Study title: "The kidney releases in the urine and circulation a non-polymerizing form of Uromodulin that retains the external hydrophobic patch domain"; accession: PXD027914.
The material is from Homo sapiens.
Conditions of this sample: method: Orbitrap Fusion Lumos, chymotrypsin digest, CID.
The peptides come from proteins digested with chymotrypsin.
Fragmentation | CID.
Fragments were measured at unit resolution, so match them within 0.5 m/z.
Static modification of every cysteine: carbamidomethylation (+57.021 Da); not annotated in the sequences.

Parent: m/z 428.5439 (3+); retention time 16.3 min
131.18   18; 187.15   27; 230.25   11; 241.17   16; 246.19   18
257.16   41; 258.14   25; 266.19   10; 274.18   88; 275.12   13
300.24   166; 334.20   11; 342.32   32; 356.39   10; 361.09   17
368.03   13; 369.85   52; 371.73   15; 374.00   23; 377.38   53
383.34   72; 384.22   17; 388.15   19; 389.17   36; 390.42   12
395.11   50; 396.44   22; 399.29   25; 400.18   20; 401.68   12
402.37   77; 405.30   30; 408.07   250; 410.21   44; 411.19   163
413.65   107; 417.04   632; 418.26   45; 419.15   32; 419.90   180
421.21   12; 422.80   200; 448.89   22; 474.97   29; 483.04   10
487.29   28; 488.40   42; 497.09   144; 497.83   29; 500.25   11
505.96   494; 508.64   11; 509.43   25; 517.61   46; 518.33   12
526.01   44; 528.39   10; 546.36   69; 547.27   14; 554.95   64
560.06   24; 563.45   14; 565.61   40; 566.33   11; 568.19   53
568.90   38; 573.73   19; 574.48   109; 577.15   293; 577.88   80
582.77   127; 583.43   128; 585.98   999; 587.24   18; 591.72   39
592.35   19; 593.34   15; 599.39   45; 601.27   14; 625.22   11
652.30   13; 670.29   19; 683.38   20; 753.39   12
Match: ICNVNHKPSNT
Certainty: 0.99
Alternative assignments: none in contention
Formula: C52H86N18O18S
Calculated mass: 1282.6088 Da
Mass error: +0.8 ppm
Share of listed intensity explained: 37%
Backbone bonds with an ion: 8 of 10
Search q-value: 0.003
Measured neutral mass: 1282.610 Da
Cleavage: one end was not made by the enzyme
Order not shown by the fragments: K7-S9
Explained peaks:
  274.18 b2
  342.32 y6(2+)
  369.85 b6(2+)
  399.29 y7(2+)
  422.80 prec-18(3+)
  448.89 y8(2+)
  487.29 b4
  505.96 y9(2+)
  526.01 b9(2+)
  546.36 y5
  547.27 y5 isotope
  582.77 b10(2+)
  585.98 y10(2+)
  683.38 y6